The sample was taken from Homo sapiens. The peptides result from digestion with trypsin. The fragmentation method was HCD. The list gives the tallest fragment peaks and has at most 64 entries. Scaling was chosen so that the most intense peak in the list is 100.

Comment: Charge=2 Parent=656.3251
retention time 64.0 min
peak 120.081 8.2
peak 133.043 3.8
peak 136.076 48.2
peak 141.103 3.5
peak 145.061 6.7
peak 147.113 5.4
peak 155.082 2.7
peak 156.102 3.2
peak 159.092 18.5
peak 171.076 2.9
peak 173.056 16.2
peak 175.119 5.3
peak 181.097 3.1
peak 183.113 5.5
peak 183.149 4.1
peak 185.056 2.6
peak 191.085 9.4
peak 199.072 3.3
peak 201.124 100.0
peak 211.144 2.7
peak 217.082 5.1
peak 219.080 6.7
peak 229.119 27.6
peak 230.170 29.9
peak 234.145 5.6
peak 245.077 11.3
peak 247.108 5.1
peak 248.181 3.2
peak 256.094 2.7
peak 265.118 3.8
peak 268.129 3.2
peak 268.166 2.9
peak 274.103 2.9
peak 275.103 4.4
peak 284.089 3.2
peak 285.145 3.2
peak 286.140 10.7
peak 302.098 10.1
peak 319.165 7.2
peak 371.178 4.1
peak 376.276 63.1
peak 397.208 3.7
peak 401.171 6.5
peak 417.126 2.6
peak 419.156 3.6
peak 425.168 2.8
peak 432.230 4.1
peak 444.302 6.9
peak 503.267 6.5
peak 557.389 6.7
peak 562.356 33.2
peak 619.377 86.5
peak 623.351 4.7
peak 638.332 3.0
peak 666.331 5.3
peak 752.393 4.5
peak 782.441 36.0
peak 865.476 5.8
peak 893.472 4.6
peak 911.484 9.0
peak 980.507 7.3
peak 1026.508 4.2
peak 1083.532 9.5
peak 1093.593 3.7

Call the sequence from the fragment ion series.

Given a precursor m/z of 656.3251 and a charge of 2+, the neutral mass equals 1310.636 Da.

y series, C-terminal end first, starting from the mass of water plus a proton (19.018):
y1 376.276: +357.258 = K(+229.16)
y2 562.356: +186.080 = W
y3 619.377: +57.021 = G
y4 782.441: +163.064 = Y
y5 911.484: +129.043 = E
y6 1026.508: +115.024 = D
y7 1083.532: +57.024 = G
Remainder from the last y ion to MH+: 228.11 = possibly D + L/I, or E + V, or M + P (order not shown)

The b series goes from the N-terminus, and its starting value is a proton (1.007):
b2 229.119: +228.112 = possibly D + L/I, or E + V, or M + P (order not shown)
b3 286.140: +57.021 = G
b4 401.171: +115.031 = D

Sequence with mass gaps: {228.112}GDEYGWK(tmt).

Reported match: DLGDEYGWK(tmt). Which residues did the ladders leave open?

228.112 = DL (calculated 228.111)
The whole peptide comes to 1310.635 Da, against 1310.636 measured.

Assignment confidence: 99%
Identified fragments:
mz,ion
136.076,imm. Y
145.061,GD-CO internal
159.092,imm. W
173.056,GD internal
201.124,a2
217.082,DE-CO internal
229.119,b2
230.170,tag ion
245.077,DE internal
268.129,b3-H2O
284.089,GDE-H2O internal
286.140,b3
302.098,GDE internal
376.276,y1
401.171,b4
562.356,y2
619.377,y3
782.441,y4
893.472,y5-H2O
911.484,y5
1026.508,y6
1083.532,y7